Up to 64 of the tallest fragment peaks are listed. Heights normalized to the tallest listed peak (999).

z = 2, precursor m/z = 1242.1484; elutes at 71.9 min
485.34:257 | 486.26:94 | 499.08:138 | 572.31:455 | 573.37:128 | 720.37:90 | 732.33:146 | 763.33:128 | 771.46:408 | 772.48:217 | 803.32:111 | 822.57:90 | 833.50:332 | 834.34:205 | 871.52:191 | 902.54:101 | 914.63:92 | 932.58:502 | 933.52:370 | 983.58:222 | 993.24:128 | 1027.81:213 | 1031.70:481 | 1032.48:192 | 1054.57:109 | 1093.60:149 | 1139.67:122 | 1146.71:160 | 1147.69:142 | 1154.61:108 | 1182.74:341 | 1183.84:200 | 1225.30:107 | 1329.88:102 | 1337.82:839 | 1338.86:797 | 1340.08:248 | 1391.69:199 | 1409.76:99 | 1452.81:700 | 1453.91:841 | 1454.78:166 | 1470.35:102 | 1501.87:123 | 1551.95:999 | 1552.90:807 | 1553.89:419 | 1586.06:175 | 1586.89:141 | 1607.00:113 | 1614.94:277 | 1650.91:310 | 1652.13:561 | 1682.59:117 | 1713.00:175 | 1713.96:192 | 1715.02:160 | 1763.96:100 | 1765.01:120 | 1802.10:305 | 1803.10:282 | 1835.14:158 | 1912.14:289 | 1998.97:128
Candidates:
#1 GLEYDAALVVDPEQIVAQSPGGVR	very likely, 90%
Precursor mass error: +4.8 ppm
Matched intensity: 59%
Bonds covered: 10 of 23
Stretches of unproven order: G1-A6, P12-Q14, I15-V16, A17-Q18, P20-R24
Fragment ions:
y5 485.34
y5 isotope 486.26
y6 572.31
y6 isotope 573.37
b7 720.37
y8 771.46
y8 isotope 772.48
b8 833.50
b8 isotope 834.34
b9-H2O 914.63
b9 932.58
b9 isotope 933.52
y10 983.58
b10 1031.70
y11-H2O 1093.60
b11 1146.71
b11 isotope 1147.69
y13 1337.82
y13 isotope 1338.86
y14 1452.81
y15 1551.95
y15 isotope 1552.90
y16 1650.91
b16 1713.00
b16 isotope 1713.96
y17 1763.96
y17 isotope 1765.01
y18 1835.14
b18 1912.14
b19 1998.97

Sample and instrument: The sample analysed here came from Cutibacterium granulosum DSM 20700. The digestion used trypsin. These are CID spectra acquired on Orbitrap Fusion Lumos. Fragment masses are of low resolution, good to about 0.5 m/z.